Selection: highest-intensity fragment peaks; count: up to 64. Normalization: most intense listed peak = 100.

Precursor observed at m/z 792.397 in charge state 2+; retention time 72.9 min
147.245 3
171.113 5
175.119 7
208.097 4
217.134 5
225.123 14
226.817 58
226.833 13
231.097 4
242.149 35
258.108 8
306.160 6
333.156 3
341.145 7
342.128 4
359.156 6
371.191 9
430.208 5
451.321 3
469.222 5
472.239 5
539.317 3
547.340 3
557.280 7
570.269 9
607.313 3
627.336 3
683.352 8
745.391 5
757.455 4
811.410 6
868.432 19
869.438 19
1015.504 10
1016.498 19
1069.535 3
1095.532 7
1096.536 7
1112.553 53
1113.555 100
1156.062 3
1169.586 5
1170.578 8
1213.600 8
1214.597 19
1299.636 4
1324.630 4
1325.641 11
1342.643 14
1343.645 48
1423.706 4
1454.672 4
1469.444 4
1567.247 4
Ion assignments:
175.119 → y1+
225.123 → b2-NH3+
242.149 → b2+
306.160 → y2+
333.156 → int FGQ
341.145 → int QET-H2O
359.156 → int QET
371.191 → b3+
430.208 → int PFGQ
469.222 → y3+
472.239 → b4+
570.269 → y4+
683.352 → y5+
811.410 → y6+
868.432 → y7+
869.438 → y7+ M+1
1015.504 → y8+
1095.532 → y9-NH3+
1096.536 → y9-NH3+ M+1
1112.553 → y9+
1213.600 → y10+
1324.630 → y11-H2O+
1342.643 → y11+
Ranked matches:
- LQETPFGQLTYMR: 99%
PTMs: none
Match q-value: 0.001
Observed mass: 1582.779 Da
Order not fixed by the main ion series: L1-Q2

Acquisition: The proteins were cleaved with trypsin. Instrument for these spectra: Orbitrap Fusion Lumos.